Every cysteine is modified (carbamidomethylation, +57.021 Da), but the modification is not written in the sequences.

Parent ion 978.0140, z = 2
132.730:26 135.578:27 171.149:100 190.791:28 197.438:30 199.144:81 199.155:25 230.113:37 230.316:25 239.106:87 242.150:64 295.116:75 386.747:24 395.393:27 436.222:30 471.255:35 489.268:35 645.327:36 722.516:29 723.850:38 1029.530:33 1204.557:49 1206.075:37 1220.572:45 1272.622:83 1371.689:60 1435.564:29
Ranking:
1. LQTQLVDQLQQQEAQGK (90%)
PTMs: none; Calculated mass: 1954.0120 Da; Share of listed intensity explained: 23%; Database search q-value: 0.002; Organism: Homo sapiens; Precursor neutral mass: 1954.013 Da; Order not shown by the fragments: L1-Q2, T3-Q4, D7-Q8, L9-K17
Annotation: 242.150 -> b_2+ | 471.255 -> b_4+ | 1029.530 -> y_9+ | 1272.622 -> y_11+ | 1371.689 -> y_12+

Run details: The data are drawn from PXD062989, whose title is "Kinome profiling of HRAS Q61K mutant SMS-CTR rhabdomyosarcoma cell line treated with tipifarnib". Organism of origin: Homo sapiens. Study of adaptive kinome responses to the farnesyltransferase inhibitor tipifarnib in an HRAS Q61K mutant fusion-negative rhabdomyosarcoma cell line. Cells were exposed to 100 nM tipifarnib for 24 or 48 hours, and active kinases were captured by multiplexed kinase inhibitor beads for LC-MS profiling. Sample details: strain: SMS-CTR; material: rhabdomyosarcoma cell line; genotype: HRAS Q61K mutant; extract: multiplexed kinase inhibitor bead enrichment. Digestion: trypsin. The peptide ions were fragmented by HCD; the mass spectrometer was Q Exactive HF.